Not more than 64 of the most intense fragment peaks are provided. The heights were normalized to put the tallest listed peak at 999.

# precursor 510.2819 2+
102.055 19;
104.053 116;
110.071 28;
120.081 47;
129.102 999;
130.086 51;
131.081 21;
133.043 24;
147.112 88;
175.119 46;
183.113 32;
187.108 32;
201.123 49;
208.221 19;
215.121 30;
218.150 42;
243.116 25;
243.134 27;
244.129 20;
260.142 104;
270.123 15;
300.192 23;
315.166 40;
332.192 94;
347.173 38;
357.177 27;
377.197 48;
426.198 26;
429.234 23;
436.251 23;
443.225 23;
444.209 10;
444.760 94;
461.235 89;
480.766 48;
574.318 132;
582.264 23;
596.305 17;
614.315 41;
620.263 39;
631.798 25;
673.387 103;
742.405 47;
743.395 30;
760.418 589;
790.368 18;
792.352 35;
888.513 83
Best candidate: MKSVIENAK
Estimated confidence: 99%
Competing matches: -
Calculated monoisotopic mass: 1018.5481 Da | Precursor mass error: +1.1 ppm | Share of listed intensity explained: 83% | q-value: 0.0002 | Protein's organism: Homo sapiens | Residues whose order the peaks leave open: none
Peak annotations:
m/z 129.102: y1-H2O
m/z 760.418: y7
m/z 574.318: y5
m/z 104.053: imm. M
m/z 260.142: b2
m/z 673.387: y6
m/z 332.192: y3
m/z 444.760: y8(2+)
m/z 461.235: y4
m/z 147.112: y1
m/z 888.513: y8
m/z 130.086: y1-NH3
m/z 201.123: y2-NH3
m/z 742.405: y7-H2O
m/z 218.150: y2
m/z 315.166: y3-NH3
m/z 347.173: b3
m/z 187.108: internal SV
m/z 743.395: y7-NH3
m/z 357.177: internal IEN
m/z 243.134: internal IE
m/z 243.116: b2-NH3
m/z 436.251: y8-NH3(2+)
m/z 300.192: internal SVI
m/z 443.225: y4-H2O
m/z 429.234: internal SVIE
m/z 102.055: imm. E
m/z 444.209: y4-NH3

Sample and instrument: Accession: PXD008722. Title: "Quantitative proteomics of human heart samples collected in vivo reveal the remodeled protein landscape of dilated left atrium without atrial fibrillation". The sample was obtained from Homo sapiens. Recorded for this sample: material: right atrium biopsy; clinical group: mitral valve regurgitation; fraction: 5. Digest: trypsin. Mass spectrometer: Q Exactive. Fragmentation method: HCD.